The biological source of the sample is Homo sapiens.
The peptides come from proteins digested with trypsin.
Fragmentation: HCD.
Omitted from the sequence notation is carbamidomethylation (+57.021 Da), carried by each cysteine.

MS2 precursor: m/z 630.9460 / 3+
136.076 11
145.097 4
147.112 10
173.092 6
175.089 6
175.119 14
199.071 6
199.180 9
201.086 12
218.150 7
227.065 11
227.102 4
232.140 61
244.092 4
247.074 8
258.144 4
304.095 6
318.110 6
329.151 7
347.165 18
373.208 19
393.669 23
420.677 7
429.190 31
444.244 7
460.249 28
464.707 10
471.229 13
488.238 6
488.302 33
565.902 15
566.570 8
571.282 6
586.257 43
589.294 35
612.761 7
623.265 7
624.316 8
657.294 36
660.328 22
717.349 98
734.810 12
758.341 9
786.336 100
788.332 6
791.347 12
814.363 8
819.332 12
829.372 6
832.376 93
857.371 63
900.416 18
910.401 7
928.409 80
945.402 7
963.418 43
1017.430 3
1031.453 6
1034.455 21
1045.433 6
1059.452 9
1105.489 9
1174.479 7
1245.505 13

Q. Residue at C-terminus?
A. Arginine (R).

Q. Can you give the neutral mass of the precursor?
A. The m/z less the proton mass (1.00728), all multiplied by 3, is 1889.816 Da.

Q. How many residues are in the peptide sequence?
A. Residue count: 18.

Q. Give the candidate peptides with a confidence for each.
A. RDAQDAEAAMDGAELDGR (0.99)

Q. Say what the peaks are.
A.
  786.34 b7
  717.35 y7
  832.38 y8
  928.41 b9
  857.37 b8
  232.14 y2
  963.42 y9
  586.26 b5
  657.29 b6
  589.29 y5
  429.19 b8²⁺
  460.25 y4
  393.67 b7²⁺
  660.33 y6
  1034.46 y10
  900.42 a9
  347.17 y3
  175.12 y1
  471.23 b4
  201.09 internal-AE
  464.71 b9²⁺
  1059.45 b10
  758.34 a7
  1105.49 y11
  814.36 y8-H2O
  247.07 internal-MD
  1174.48 b11
  945.40 y9-H2O
  329.15 b6²⁺
  910.40 b9-H2O
  420.68 b8-NH3²⁺
  304.10 internal-MDG
  571.28 y5-H2O
  173.09 internal-AE-CO
  1031.45 a10
  318.11 internal-AMD
  829.37 a8
  244.09 internal-QD
  1017.43 y10-NH3

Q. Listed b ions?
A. b4, b5, b6, b7, b8, b9, b10 and b11.

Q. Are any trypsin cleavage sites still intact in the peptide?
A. The enzyme failed to cut after R1, giving a count of 1.

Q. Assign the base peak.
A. m/z 786.336 corresponds to b7, i.e. the first 7 residues (RDAQDAE), charge 1+.